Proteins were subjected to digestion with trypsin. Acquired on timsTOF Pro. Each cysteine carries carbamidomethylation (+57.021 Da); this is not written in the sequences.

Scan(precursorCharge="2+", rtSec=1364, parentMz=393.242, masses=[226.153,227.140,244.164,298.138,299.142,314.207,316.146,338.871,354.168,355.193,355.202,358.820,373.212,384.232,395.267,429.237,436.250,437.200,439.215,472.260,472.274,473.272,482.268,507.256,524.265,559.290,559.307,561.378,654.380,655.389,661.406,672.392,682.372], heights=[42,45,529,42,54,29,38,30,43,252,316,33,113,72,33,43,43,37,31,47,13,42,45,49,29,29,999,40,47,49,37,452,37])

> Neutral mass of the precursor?
That works out to 784.469 Da: (m/z − 1.00728) × 2.

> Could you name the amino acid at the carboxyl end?
The residue is lysine (K).

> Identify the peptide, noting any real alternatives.
LLSVEPK [99%]

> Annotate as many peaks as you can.
mz,ion
244.164,y2
373.212,y3
472.274,y4
559.307,y5
672.392,y6
314.207,b3
226.153,y2-H2O
227.140,y2-NH3
355.193,y3-H2O
654.380,y6-H2O
395.267,b4-H2O
384.232,prec-H2O 2+

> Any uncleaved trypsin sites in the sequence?
It has none.

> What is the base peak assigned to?
You are looking at y5 at m/z 559.307, which corresponds to the last 5 residues (SVEPK), charge 1+.

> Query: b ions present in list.
b3.